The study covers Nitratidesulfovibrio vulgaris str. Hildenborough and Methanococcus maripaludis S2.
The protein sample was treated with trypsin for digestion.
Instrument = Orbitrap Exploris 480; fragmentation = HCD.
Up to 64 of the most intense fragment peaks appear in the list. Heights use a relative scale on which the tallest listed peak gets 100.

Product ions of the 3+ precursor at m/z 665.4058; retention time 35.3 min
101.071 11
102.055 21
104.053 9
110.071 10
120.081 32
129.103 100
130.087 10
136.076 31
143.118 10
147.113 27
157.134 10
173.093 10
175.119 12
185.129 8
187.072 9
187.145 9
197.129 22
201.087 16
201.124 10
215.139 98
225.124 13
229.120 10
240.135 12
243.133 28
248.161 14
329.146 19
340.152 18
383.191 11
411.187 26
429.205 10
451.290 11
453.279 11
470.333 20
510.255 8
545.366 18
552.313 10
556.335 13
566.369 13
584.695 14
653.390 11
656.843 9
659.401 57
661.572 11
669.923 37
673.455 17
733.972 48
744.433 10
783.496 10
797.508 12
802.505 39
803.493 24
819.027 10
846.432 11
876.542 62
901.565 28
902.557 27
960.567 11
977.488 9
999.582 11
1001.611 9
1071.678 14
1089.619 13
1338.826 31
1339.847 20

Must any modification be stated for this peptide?
Nope.

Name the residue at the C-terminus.
That is lysine (K).

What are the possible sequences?
EIDAVKPGLGLVEKLALTK
Reliability: 99%

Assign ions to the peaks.
102.055 -> a1, 129.103 -> y1-18, 130.087 -> y1-17, 147.113 -> y1, 157.134 -> internal LA-28, 185.129 -> internal LA, 187.072 -> internal DA, 201.124 -> internal ID-28, 215.139 -> a2, 225.124 -> b2-18, 229.120 -> internal ID, 243.133 -> b2, 248.161 -> y2, 340.152 -> b3-18, 411.187 -> b4-18, 429.205 -> b4, 451.290 -> y8(2+), 510.255 -> b5-18, 545.366 -> y5, 584.695 -> y17(3+), 659.401 -> precursor-18(3+), 669.923 -> y13(2+), 673.455 -> y6, 733.972 -> y14(2+), 783.496 -> y15(2+), 802.505 -> y7, 819.027 -> y16(2+), 876.542 -> y17(2+), 901.565 -> y8, 1071.678 -> y10, 1338.826 -> y13